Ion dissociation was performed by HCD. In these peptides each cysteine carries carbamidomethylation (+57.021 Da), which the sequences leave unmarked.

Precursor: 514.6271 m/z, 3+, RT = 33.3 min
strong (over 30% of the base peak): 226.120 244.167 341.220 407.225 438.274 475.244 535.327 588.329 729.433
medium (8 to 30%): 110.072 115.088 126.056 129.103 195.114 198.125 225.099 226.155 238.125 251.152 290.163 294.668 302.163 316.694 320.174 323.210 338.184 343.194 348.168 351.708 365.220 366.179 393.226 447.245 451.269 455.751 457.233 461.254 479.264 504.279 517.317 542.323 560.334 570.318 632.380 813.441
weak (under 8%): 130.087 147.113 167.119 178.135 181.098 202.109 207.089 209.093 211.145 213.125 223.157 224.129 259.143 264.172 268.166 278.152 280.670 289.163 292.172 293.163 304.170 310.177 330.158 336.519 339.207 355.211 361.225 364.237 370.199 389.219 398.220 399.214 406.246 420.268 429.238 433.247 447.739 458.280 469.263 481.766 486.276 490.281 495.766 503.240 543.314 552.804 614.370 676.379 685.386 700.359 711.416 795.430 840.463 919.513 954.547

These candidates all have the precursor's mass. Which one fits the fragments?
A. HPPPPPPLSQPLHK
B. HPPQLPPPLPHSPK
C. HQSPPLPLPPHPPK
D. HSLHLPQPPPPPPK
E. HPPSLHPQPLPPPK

Selected: D, HSLHLPQPPPPPPK. Matched b and y ions stand at 1 for A, 2 for B, 3 for C, 24 for D and 6 for E.

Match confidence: firm
Peak identities: imm. H 110.072; y1-18 129.103; y1-17 130.087; y1 147.113; internal PP-28 167.119; internal PP 195.114; internal PQ-28 198.125; b2-18 207.089; internal LP 211.145; internal LH-28 223.157; b2 225.099; internal PQ 226.120; y2-18 226.155; b4(2+) 238.125; y2 244.167; internal LH 251.152; y5(2+) 268.166; b5(2+) 294.668; y6(2+) 316.694; b3-18 320.174; y3-18 323.210; b3 338.184; internal LPQ 339.207; y3 341.220; b6(2+) 343.194; internal LHL 364.237; y7(2+) 365.220; internal PPPP 389.219; b7-18(2+) 398.220; b7(2+) 407.225; y4 438.274; a4 447.245; internal SLHL 451.269; b8(2+) 455.751; b4-18 457.233; y9-17(2+) 469.263; b4 475.244; internal PPPPP 486.276; b9-17(2+) 495.766; b9(2+) 504.279; y5 535.327; b10(2+) 552.804; a5 560.334; b5-18 570.318; b5 588.329; y6 632.380; b6 685.386; y7 729.433; b7-18 795.430; b7 813.441; y8-17 840.463; y9 954.547